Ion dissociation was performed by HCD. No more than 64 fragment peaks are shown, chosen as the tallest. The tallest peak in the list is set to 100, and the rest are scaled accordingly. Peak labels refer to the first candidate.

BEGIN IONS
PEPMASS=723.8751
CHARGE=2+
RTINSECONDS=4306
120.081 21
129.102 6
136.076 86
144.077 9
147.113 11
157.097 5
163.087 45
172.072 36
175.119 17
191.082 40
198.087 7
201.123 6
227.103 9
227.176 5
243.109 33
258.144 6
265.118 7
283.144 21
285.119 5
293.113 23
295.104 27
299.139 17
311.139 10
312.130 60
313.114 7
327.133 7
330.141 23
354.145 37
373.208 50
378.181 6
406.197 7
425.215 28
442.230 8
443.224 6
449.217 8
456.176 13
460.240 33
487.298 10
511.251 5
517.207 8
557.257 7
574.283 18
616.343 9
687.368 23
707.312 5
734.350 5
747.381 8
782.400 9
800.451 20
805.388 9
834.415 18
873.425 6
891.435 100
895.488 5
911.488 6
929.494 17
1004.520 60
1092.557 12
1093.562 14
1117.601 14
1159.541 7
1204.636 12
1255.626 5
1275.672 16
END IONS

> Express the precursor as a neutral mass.
M = (m/z − 1.00728) × 2 = 1445.736 Da.

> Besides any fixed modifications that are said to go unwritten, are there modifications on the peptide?
Yes, record carbamylation on the N-terminus.

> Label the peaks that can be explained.
175.119 → y(1) +R
487.298 → y(4) +QAL
616.343 → y(5) +E
747.381 → y(6) +M
834.415 → y(7) +S
891.435 → y(8) +G
1004.520 → y(9) +L
1117.601 → y(10) +L
1204.636 → y(11) +S
1275.672 → y(12) +A
172.072 → b(1) +(+43.01)-Q
243.109 → b(2) +A
330.141 → b(3) +S
443.224 → b(4) +L
1159.541 → b(11)
873.425 → y(8)-H2O
312.130 → b(3)-H2O
313.114 → b(3)-NH3
425.215 → b(4)-H2O
144.077 → a(1)
201.123 → internal SL
227.176 → internal LL
258.144 → internal LGS
442.230 → internal EQAL

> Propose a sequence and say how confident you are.
1. (+43.01)-QASLLGSMEQALR | almost certain, 99%

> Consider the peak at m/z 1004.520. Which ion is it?
Peak at m/z 1004.520, assigned y(9): the last 9 residues (LGSMEQALR), charge 1+.

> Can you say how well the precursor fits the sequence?
Calculated m/z: 723.8721; error: +4.1 ppm.

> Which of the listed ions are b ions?
b1, b2, b3, b4 and b11.

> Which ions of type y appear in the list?
y1, y4, y5, y6, y7, y8, y9, y10, y11 and y12.